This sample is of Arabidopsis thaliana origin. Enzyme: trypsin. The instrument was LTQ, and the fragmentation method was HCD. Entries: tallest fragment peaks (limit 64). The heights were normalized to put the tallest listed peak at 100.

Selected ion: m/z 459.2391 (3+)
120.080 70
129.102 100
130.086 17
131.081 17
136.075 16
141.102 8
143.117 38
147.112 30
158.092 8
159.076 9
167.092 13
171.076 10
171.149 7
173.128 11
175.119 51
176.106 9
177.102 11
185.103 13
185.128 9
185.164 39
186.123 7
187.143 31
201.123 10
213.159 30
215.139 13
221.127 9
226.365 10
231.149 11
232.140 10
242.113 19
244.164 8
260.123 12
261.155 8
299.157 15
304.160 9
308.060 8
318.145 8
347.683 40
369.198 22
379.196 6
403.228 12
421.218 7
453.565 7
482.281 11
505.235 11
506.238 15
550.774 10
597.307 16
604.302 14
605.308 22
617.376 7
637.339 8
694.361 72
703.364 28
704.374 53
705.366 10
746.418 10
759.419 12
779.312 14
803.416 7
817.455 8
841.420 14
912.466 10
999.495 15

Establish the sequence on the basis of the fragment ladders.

Precursor neutral mass is 1374.695 Da (m/z 459.2391, charge state 3+).

From the C-terminus, the y series, with water plus one proton (19.018) as its origin:
y1 175.119: +156.101 = R
y2 304.160: +129.041 = E
y3 403.228: +99.068 = V
y4 597.307: +194.079 = H(+57.02)
y5 694.361: +97.054 = P
y6 841.420: +147.059 = F
y7 912.466: +71.046 = A
y8 999.495: +87.029 = S
MH+ exceeds the last y ion by 376.21, corresponding to a gap, left open

Combined: [376.21 Da]SAFPH(cam)VER. These steps give only the mass of each gap.

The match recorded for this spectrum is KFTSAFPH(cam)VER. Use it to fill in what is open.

376.21: KFT, 376.211 by calculation
Whole peptide: calculated 1374.704 Da, measured 1374.695.

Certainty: strong
Matched peaks: imm F (120.080) | y1-NH3 (158.092) | y1 (175.119) | internal TSA-H2O (242.113) | internal TSA (260.123) | y4^2+ (299.157) | y2 (304.160) | y5^2+ (347.683) | y3 (403.228) | y6^2+ (421.218) | precursor-NH3^3+ (453.565) | y9^2+ (550.774) | y4 (597.307) | y5 (694.361) | y6 (841.420) | y7 (912.466) | y8 (999.495)